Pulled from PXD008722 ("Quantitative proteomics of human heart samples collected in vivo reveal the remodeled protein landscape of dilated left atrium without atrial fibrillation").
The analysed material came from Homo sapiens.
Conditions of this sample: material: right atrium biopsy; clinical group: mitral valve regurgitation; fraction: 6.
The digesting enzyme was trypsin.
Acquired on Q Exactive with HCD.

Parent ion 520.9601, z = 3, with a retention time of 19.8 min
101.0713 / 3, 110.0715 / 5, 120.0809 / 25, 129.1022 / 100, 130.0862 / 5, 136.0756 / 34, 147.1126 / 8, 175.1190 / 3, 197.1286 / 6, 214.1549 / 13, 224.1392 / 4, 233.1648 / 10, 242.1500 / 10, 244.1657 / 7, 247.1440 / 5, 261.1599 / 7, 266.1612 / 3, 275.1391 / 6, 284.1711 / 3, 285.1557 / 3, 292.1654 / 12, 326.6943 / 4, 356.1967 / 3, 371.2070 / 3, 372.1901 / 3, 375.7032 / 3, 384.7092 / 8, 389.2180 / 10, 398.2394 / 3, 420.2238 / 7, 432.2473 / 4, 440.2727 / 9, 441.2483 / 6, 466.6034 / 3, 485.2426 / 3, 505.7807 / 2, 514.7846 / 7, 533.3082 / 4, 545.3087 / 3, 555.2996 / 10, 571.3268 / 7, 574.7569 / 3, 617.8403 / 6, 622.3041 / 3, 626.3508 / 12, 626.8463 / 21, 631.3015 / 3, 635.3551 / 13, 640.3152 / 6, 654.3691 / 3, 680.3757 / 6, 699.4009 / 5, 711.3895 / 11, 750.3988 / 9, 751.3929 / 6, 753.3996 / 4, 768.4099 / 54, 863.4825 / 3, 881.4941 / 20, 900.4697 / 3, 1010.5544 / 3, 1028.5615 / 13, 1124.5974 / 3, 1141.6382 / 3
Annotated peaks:
m/z 147.1126: y1
m/z 284.1711: y2
m/z 440.2727: y3
m/z 555.2996: y4
m/z 654.3691: y5
m/z 711.3895: y6
m/z 356.1967: y6++
m/z 768.4099: y7
m/z 384.7092: y7++
m/z 881.4941: y8
m/z 441.2483: y8++
m/z 1028.5615: y9
m/z 514.7846: y9++
m/z 1141.6382: y10
m/z 571.3268: y10++
m/z 635.3551: y11++
m/z 699.4009: y12++
m/z 466.6034: y12+++
m/z 292.1654: b2
m/z 420.2238: b3
m/z 533.3082: b4
m/z 680.3757: b5
m/z 129.1022: y1-H2O
m/z 130.0862: y1-NH3
m/z 266.1612: y2-H2O
m/z 750.3988: y7-H2O
m/z 375.7032: y7-H2O++
m/z 863.4825: y8-H2O
m/z 432.2473: y8-H2O++
m/z 1010.5544: y9-H2O
m/z 505.7807: y9-H2O++
m/z 626.3508: y11-H2O++
m/z 626.8463: y11-NH3++
m/z 275.1391: b2-NH3
m/z 214.1549: QL-CO internal
m/z 233.1648: LF-CO internal
m/z 242.1500: QL internal
m/z 261.1599: LF internal
m/z 389.2180: QLF internal
m/z 101.0713: imm Q
m/z 110.0715: imm H
m/z 120.0809: imm F
m/z 136.0756: imm Y
ID: YKQLFLGGVDRHK (0.99)
Precursor error: +0.8 ppm
Bonds covered: 12 of 12
Source protein: ADP/ATP translocase 1 (SLC25A4, P12235)
Protein positions: 95-107
Taxon: Homo sapiens
Observed mass: 1559.858 Da
Stretches of unproven order: none